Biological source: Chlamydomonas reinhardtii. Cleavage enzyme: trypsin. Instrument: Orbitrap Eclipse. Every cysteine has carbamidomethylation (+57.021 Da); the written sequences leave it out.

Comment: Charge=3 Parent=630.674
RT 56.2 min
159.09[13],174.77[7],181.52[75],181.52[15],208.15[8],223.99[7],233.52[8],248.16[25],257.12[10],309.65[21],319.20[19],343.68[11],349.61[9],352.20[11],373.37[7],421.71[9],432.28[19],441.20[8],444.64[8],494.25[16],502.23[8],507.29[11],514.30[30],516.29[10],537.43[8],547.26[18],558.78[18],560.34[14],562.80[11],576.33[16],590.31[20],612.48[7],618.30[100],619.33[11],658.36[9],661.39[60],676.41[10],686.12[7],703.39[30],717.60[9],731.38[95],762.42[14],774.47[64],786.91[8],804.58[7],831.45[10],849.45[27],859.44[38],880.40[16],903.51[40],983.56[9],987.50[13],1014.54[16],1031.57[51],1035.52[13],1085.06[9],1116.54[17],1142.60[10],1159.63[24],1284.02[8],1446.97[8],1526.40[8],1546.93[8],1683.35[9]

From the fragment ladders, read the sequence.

The neutral mass of the precursor (m/z 630.674, 3+) is 1889.000 Da.

The y ladder begins at 19.018 (water plus a proton) and is read from the C-terminus:
y2 248.16: +229.14 = a gap that fits K + T (order open)
y3 319.20: +71.04 = A
y4 432.28: +113.08 = L/I
y5 560.34: +128.06 = Q
y6 661.39: +101.05 = T
y7 774.47: +113.08 = L/I
y8 903.51: +129.04 = E
y9 1031.57: +128.06 = Q
y10 1159.63: +128.06 = Q
Intact peptide (MH+) less the final y ion: 730.38 = a gap (residues unknown)

From the N-terminus, the b series, with one proton (1.007) as its origin:
b? 547.26: +546.25 = a gap (residues unknown)
b? 618.30: +71.04 = A
b? 731.38: +113.08 = L/I
b? 859.44: +128.06 = Q
b? 987.50: +128.06 = Q
b? 1116.54: +129.04 = E

The steps fix (546.25 Da)ALQQELTQLA(229.14 Da), where a mass stands for residues that they leave open. L stands for leucine or isoleucine, which have the same mass.

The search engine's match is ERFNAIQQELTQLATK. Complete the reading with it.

546.25 Da is ERFN, whose residues add up to 546.255.
229.14 Da is TK, whose residues add up to 229.143.
Calculated mass 1889.001 Da; observed 1889.000 Da.

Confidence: confident, 99%
Fragment ions: y2 = 248.16; internal QQ = 257.12; b5^2 = 309.65; y3 = 319.20; b7-NH3^2 = 421.71; y4 = 432.28; b8^2 = 494.25; y9-H2O^2 = 507.29; y9^2 = 516.29; b4 = 547.26; b9^2 = 558.78; y5 = 560.34; a5 = 590.31; b5 = 618.30; y6 = 661.39; a6 = 703.39; b6 = 731.38; y7 = 774.47; a7 = 831.45; b7 = 859.44; y8 = 903.51; b8 = 987.50; y9-NH3 = 1014.54; y9 = 1031.57; b9 = 1116.54; y10-NH3 = 1142.60; y10 = 1159.63
Likely co-fragmented peptide: GNESVQLQWSFTPAAQK (3+), giving y5 = 514.30; y7 = 762.42; y8 = 849.45; y9 = 1035.52